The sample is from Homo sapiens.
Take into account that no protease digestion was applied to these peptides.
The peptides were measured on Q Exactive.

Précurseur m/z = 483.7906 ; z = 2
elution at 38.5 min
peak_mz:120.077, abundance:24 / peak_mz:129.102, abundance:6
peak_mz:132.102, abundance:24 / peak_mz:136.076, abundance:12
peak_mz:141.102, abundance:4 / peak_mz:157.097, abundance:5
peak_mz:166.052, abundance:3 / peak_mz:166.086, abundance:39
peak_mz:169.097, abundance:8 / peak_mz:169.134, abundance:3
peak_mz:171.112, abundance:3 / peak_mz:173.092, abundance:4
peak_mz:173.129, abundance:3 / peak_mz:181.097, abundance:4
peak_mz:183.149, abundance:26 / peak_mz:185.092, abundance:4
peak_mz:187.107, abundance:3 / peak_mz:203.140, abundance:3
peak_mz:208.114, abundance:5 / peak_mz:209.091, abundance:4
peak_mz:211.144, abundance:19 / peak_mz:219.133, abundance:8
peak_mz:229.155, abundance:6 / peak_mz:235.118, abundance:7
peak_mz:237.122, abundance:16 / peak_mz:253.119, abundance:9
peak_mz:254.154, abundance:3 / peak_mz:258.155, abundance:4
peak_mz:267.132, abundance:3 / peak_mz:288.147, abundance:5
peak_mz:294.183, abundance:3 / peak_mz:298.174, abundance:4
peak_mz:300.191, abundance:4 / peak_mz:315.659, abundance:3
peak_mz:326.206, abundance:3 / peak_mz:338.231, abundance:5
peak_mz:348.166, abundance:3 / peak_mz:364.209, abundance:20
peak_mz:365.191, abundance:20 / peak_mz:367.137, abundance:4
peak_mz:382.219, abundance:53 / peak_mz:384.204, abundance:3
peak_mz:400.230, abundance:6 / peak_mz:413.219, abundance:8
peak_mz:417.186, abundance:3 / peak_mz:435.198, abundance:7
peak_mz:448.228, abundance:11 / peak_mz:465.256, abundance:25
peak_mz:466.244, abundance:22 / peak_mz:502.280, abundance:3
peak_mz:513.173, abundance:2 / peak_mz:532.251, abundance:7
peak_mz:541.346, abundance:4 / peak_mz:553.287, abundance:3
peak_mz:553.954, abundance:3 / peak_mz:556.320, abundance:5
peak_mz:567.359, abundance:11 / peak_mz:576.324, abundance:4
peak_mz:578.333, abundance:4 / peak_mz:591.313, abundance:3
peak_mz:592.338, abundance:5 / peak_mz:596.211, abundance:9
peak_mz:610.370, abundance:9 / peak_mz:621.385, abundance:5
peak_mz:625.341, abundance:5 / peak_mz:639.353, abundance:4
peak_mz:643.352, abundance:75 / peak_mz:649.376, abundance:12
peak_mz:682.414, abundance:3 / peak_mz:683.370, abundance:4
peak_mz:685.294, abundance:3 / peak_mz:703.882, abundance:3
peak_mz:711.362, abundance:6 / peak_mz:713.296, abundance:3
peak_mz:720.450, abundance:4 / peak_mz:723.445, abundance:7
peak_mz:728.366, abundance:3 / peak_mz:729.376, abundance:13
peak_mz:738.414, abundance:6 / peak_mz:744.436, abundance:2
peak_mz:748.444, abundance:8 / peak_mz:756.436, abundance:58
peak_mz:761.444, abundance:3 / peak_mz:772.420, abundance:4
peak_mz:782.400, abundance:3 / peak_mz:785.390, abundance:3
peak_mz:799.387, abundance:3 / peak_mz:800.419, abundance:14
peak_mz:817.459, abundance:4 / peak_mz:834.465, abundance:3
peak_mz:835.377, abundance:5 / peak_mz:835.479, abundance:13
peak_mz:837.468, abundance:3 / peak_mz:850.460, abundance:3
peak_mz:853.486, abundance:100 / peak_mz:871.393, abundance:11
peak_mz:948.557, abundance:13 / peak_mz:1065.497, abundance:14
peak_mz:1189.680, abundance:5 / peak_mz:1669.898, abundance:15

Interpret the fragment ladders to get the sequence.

Given a precursor m/z of 483.7906 and a charge of 2+, the neutral mass equals 965.567 Da.

For the y series, read from the C-terminus and start from water plus a proton (19.018):
y1 132.102: +113.084 = L/I
y2 229.155: +97.053 = P
y? 556.320: +327.165 = a stretch that the mass alone does not identify
y? 643.352: +87.032 = S
y? 756.436: +113.084 = L/I
y? 853.486: +97.050 = P
From the last y ion to the intact peptide (MH+): 113.09 = L/I

b series read N-terminus first; origin at a proton (1.007):
b2 211.144: +210.137 = possibly L/I + P
b? 835.479: +624.335 = a stretch that the mass alone does not identify
Taking water and the last b ion from MH+ leaves 113.08 = L/I

These steps get as far as LPLS[327.165]PL, leaving the gaps open. L is written for L/I.

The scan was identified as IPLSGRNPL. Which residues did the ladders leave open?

GRN accounts for the 327.165 gap (calc. 327.166).
Total: 965.566 Da calculated, 965.567 Da from the precursor.

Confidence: 0.99
Ion assignments: 132.102 y1+, 229.155 y2+, 556.320 y5+, 643.352 y6+, 756.436 y7+, 853.486 y8+, 211.144 b2+, 835.479 b8+, 625.341 y6-H2O+, 183.149 a2+, 298.174 int(PLS)